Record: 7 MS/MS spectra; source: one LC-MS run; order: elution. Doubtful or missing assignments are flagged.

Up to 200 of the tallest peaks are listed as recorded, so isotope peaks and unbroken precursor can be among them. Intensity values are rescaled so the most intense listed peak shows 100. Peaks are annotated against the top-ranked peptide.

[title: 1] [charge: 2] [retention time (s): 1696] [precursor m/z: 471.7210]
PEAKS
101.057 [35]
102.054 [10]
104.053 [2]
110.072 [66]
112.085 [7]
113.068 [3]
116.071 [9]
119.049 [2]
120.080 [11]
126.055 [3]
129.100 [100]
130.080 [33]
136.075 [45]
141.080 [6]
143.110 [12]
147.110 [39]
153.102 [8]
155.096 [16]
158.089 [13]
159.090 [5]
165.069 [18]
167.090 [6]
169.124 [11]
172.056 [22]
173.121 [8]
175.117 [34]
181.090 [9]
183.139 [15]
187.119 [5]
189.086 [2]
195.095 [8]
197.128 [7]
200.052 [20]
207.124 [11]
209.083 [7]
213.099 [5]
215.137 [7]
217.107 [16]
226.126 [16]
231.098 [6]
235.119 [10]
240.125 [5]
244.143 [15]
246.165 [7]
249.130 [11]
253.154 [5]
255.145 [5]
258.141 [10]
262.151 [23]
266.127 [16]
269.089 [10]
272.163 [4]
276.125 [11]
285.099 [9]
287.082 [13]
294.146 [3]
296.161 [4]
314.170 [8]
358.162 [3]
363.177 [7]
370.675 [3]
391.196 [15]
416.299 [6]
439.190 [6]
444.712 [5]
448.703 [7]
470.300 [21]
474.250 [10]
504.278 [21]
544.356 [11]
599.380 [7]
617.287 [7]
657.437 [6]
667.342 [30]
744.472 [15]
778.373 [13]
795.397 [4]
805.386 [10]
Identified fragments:
- 102.054: E immonium
- 104.053: M immonium
- 112.085: R-NH3 immonium
- 136.075: Y immonium
- 175.117: y1
- 244.143: y2-H2O
- 262.151: y2
- 391.196: y3
- 504.278: y4
- 667.342: y5
- 778.373: y6-NH3
- 795.397: y6
Assignment: M[Oxidation]QYLESR
How sure: 95%

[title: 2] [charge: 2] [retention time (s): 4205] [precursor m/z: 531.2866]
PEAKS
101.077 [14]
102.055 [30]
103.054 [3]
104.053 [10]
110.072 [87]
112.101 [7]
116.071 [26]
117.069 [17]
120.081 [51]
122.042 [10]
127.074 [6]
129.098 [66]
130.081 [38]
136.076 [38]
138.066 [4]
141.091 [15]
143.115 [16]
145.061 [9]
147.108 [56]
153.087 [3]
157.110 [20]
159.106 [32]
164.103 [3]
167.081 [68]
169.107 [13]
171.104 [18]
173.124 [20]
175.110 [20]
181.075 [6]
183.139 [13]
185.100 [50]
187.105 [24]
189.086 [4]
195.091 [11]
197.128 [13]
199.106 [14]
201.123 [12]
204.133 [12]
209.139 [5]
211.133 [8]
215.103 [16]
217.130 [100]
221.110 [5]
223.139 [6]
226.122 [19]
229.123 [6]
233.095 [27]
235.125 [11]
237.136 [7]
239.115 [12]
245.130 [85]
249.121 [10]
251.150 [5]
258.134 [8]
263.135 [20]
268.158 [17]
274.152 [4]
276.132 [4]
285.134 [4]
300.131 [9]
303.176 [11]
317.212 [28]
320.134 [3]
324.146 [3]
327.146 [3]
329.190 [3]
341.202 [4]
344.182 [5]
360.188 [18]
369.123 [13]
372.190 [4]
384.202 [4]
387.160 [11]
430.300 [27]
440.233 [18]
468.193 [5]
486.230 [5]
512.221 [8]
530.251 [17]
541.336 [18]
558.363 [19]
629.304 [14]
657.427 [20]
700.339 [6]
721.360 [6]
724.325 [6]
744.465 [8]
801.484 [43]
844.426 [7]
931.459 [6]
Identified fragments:
- 102.055: a1
- 104.053: M immonium
- 233.095: a2
- 317.212: y3
- 430.300: y4
- 541.336: y5-NH3
- 558.363: y5
- 657.427: y6
- 744.465: y7
- 801.484: y8
Assignment: EMGSVQLGIK
How sure: 90%

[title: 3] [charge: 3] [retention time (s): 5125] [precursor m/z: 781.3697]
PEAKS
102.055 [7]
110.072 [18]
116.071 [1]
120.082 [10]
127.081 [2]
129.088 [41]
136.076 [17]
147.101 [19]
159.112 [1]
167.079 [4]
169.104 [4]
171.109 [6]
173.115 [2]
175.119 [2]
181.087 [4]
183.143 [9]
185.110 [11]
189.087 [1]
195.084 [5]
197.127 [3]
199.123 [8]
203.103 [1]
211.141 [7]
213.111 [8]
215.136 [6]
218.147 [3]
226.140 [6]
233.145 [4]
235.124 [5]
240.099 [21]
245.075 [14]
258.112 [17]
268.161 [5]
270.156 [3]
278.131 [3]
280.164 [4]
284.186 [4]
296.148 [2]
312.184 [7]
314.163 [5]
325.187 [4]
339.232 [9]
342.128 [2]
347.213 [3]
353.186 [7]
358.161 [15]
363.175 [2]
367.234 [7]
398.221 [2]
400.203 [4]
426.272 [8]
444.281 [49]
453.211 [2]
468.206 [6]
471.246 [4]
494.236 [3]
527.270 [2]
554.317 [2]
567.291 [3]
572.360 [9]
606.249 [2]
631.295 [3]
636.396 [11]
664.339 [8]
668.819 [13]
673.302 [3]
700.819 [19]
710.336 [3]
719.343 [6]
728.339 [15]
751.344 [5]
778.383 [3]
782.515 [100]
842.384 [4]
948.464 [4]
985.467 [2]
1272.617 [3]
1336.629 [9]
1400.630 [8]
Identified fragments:
- 102.055: a1
- 110.072: H immonium
- 218.147: y2
- 240.099: b2-H2O
- 258.112: b2
- 325.187: internal LNP
- 353.186: b3-H2O
- 358.161: internal IDE
- 468.206: b4-H2O
- 471.246: internal IDEI
- 494.236: y4
- 567.291: y5-CH4SO
- 631.295: y5
- 664.339: y6-CH4SO
- 668.819: y12-CH4SO^2
- 673.302: internal PSNM[Oxidation]LN
- 700.819: y12^2
- 710.336: b6-H2O
- 719.343: y13-CH4SO^2
- 728.339: b6
- 751.344: y13^2
- 778.383: y7-CH4SO
- 842.384: y7
- 1336.629: y12-CH4SO
- 1400.630: y12
Assignment: EQIDEILTPSNM[Oxidation]LNPHM[Oxidation]EAK
How sure: 90%

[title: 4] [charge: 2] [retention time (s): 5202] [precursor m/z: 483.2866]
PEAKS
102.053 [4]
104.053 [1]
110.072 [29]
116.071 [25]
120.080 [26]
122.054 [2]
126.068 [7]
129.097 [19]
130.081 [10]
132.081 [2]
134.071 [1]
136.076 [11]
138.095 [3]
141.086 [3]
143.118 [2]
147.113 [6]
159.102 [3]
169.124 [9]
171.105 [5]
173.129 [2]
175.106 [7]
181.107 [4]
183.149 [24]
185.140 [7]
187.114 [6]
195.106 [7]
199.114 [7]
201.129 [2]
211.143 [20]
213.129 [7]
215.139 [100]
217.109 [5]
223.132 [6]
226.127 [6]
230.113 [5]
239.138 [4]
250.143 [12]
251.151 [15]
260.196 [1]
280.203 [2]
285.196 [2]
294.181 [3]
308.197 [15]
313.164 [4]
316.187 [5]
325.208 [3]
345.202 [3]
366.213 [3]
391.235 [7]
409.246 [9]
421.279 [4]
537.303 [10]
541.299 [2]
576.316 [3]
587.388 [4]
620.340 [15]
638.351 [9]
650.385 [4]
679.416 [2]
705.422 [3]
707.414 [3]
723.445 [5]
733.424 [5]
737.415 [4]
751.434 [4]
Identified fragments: none
Assignment: not identified

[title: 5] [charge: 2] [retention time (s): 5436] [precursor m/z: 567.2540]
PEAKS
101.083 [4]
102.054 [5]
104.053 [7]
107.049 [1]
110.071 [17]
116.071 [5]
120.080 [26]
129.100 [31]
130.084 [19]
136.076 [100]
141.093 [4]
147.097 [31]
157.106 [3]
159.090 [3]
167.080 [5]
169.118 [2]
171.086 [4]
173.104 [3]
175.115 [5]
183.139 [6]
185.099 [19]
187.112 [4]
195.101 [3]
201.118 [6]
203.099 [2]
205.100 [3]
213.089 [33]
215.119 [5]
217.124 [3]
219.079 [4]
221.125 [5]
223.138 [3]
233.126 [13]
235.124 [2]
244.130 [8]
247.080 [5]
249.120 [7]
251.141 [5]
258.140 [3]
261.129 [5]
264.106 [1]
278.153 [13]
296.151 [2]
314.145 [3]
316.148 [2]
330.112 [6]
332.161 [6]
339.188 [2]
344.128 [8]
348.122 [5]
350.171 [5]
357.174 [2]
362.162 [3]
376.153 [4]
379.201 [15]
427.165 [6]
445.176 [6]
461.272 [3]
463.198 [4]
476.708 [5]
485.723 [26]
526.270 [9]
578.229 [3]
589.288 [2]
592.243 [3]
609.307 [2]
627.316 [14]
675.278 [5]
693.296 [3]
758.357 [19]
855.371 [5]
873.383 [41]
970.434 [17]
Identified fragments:
- 104.053: M immonium
- 120.080: F immonium
- 130.084: y1-NH3
- 136.076: Y immonium
- 213.089: internal PD
- 233.126: a2
- 261.129: y2-NH3
- 278.153: y2
- 330.112: internal DMT-H2O
- 332.161: internal TFT-H2O
- 344.128: internal PDM
- 348.122: internal DMT
- 350.171: internal TFT
- 376.153: b3
- 379.201: y3
- 445.176: internal PDMT
- 485.723: y8^2
- 526.270: y4
- 592.243: internal PDMTF
- 609.307: y5-H2O
- 627.316: y5
- 693.296: internal PDMTFT
- 758.357: y6
- 855.371: y7-H2O
- 873.383: y7
- 970.434: y8
Assignment: YPDMTFTMK
How sure: 99%

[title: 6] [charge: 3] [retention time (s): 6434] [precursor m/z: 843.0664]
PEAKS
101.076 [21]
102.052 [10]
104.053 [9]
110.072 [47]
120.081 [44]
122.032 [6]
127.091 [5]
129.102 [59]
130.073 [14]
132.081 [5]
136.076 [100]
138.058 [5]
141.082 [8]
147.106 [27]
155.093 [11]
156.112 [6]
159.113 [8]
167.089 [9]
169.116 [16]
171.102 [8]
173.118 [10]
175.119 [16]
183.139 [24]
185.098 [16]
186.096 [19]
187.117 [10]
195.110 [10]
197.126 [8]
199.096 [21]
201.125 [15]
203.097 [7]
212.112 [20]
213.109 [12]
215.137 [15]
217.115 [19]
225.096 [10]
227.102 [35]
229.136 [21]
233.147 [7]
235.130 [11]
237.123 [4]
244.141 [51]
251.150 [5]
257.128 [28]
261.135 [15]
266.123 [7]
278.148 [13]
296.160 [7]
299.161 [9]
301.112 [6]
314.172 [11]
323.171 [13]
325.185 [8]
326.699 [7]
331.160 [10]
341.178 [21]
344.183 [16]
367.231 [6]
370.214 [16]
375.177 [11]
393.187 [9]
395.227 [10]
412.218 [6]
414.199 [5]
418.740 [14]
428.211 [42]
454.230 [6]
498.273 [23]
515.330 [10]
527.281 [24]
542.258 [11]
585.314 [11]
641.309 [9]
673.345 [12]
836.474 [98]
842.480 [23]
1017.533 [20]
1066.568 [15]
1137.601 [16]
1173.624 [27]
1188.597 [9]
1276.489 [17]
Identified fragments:
- 104.053: M immonium
- 110.072: H immonium
- 136.076: Y immonium
- 173.118: y3^2
- 175.119: y1
- 326.699: y6^2
- 370.214: y7^2
- 393.187: internal PSHA
- 412.218: b4-H2O
- 418.740: y8^2
- 515.330: y5
- 836.474: y8
Assignment: KSVDDYQEC[Methylthio]YLAMVPSHAVVAR
How sure: 90%

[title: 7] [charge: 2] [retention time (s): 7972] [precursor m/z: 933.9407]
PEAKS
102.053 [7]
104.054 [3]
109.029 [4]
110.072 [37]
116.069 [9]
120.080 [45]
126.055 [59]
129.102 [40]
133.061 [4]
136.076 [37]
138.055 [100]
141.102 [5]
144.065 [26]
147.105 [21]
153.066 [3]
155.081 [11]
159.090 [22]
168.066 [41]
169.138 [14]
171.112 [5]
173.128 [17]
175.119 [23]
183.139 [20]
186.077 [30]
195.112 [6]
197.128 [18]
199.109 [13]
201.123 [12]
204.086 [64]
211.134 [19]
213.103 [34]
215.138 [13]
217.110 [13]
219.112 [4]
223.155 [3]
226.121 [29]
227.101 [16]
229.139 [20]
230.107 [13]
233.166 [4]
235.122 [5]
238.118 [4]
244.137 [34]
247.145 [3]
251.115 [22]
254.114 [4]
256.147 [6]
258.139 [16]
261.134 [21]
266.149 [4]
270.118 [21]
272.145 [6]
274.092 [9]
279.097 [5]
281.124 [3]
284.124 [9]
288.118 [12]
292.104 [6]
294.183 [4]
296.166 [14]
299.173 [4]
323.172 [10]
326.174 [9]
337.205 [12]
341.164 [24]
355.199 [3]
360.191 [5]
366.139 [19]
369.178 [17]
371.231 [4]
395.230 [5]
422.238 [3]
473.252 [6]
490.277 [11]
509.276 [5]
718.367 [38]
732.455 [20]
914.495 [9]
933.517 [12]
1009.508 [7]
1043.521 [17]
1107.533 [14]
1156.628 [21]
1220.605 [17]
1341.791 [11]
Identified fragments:
- 104.054: M immonium
- 120.080: F immonium
- 136.076: Y immonium
- 175.119: y1
- 279.097: b2
- 473.252: y4-NH3
- 490.277: y4
- 718.367: y6
- 914.495: y8-CH4SO
- 1107.533: y9
- 1220.605: y10
Assignment: DYPDGVIELM[Oxidation]PMPAFR
How sure: 55%

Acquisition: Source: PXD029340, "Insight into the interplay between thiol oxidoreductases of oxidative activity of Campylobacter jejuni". Sample origin: Campylobacter jejuni subsp. jejuni 81116. Experimental condition: strain: 81116; genome: CP000814; material: cells; extract: periplasmic proteins (osmotic shock, TCA precipitation); medium: BHI with 5% fetal bovine serum; time: 16-18 h; setting: microaerobic, 37 °C. Peptides were produced with trypsin as the protease. The spectra were recorded on Q Exactive.